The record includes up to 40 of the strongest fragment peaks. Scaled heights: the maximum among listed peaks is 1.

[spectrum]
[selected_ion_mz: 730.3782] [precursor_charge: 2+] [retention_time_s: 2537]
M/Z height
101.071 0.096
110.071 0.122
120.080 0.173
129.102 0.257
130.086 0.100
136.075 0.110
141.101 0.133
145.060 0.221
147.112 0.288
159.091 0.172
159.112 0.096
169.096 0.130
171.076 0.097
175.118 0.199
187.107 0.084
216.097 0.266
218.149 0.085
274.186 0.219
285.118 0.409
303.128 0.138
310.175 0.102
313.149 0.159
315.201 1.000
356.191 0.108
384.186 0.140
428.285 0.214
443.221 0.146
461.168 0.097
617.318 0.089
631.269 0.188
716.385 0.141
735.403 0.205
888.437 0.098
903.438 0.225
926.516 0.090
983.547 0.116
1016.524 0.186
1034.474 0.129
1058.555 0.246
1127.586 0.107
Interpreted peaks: 147.112 is y1, 218.149 is y2, 315.201 is y3, 428.285 is y4, 888.437 is y8, 1058.555 is y10, 145.060 is b2, 216.097 is b3, 303.128 is b4, 129.102 is y1-H2O, 130.086 is y1-NH3, 285.118 is b4-H2O, 384.186 is b5-H2O, 141.101 is internal PA-CO, 159.112 is internal SV-CO, 169.096 is internal PA, 187.107 is internal SV, 461.168 is internal DDMV
Peptide matches:
1) SGASVGIDDMVIPAK (prob. 0.99)
Modifications: none; Share of listed intensity explained: 56%; Neutral mass: 1458.742 Da; Stretches of unproven order: S1-G2, G6-I7, D8-V11

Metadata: Proteins were cut into peptides with trypsin. The instrument was Q Exactive HF-X.